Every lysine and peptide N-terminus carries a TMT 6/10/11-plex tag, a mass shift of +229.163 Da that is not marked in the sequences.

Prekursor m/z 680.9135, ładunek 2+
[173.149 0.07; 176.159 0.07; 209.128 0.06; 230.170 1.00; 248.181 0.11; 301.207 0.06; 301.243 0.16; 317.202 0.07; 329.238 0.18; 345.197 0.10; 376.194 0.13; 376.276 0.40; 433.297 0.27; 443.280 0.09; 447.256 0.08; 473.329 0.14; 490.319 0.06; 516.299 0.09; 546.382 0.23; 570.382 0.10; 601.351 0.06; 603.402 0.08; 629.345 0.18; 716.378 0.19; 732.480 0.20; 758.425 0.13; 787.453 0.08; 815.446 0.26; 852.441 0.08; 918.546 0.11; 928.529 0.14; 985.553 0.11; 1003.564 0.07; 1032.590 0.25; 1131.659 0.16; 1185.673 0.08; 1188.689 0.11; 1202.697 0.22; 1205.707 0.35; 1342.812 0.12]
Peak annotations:
ion	m/z
y1 +K	376.276
y2 +G	433.297
y3 +I	546.382
y5 +SV	732.480
y7 +GE	918.546
y8 +N	1032.590
b1 +V	329.238
b2 +N	443.280
b4 +GE	629.345
b5 +S	716.378
b6 +V	815.446
b7 +I	928.529
b8 +G	985.553
a1	301.243
a4	601.351
a6	787.453
whole tag	230.170
Candidate peptides:
- VNGESVIGK [99%]
Modified residues: only the fixed ones; Calculated mass: 1359.8128 Da; Bonds covered: 7 of 8; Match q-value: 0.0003; Residues whose order the peaks leave open: G3-E4

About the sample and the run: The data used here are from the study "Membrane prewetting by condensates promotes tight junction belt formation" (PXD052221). Sample source (organism): Canis lupus familiaris. Conditions of this sample: strain: MDCK-II. The proteins had been digested by trypsin. Measurements were performed with Orbitrap Fusion Lumos as the instrument.